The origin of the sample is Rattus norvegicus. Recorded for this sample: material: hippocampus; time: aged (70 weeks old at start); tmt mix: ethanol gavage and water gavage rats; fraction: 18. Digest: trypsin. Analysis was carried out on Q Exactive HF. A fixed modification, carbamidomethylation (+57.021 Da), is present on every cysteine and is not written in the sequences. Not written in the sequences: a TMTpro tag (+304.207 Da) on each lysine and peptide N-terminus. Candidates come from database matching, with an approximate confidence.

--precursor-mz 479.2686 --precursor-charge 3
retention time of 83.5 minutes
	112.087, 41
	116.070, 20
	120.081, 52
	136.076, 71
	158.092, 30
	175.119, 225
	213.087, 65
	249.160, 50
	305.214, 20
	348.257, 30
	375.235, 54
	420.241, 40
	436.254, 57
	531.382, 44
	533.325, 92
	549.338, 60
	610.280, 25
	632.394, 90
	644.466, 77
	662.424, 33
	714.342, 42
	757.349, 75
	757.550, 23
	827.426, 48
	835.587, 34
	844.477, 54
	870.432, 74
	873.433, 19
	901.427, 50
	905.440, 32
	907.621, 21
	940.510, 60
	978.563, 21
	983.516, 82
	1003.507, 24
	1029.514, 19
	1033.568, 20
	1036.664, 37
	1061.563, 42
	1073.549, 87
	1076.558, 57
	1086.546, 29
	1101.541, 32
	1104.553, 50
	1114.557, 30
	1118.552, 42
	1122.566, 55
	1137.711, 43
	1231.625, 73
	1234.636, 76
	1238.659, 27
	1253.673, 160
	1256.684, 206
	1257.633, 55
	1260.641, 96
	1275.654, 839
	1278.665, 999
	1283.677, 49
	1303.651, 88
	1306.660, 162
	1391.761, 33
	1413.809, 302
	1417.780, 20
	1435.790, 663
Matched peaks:
175.119  y(1) +R
375.235  y(3) +VT
436.254  b(1) +M
549.338  b(2) +L
662.424  b(3) +L
1061.563  b(6) +FTE[Cation:Na]
158.092  y(1)-17
610.280  y(5)-17
757.349  y(6)-17
870.432  y(7)-17
983.516  y(8)-17
1033.568  a(6)
1435.790  parent
112.087  R-17 immonium
120.081  F immonium
305.214  intact tag
Interpretation: MLLFTEVTR with a sodium ion in place of a proton (+21.982 Da) (unlocalised) [tentative, 40%]
Precursor neutral mass: 1434.784 Da